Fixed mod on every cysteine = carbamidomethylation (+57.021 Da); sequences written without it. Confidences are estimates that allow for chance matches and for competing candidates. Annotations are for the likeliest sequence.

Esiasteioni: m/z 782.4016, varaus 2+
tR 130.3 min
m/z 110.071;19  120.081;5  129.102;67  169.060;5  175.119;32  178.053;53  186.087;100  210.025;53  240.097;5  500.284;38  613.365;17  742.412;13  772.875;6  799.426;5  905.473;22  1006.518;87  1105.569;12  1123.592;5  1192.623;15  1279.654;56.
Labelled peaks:
175.119	y1 +R
500.284	y4 +PVE
613.365	y5 +L
742.412	y6 +E
905.473	y7 +Y
1006.518	y8 +T
1192.623	y10 +SV
1279.654	y11 +S
186.087	b2 +GQ
169.060	b2-NH3
Best candidate: GQVSSVTYELPVER (99%)
Modifications: none
Theoretical neutral mass: 1562.7940 Da
Matched intensity: 63%
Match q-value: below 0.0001
From protein: DUF4892 domain-containing protein (PP_4163, Q88FD5)
Residues whose order the peaks leave open: G1-Q2, S5-V6, P11-E13

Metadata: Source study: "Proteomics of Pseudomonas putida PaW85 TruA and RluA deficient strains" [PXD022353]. Sampled organism(s): Pseudomonas putida KT2440. Sample conditions: strain: PaW85 (KT2440 isogenic); material: whole cells; genotype: rluA deletion; medium: M9 glucose + casamino acids; time: mid-log phase. For digestion, trypsin was used. The spectra were recorded on LTQ Orbitrap XL.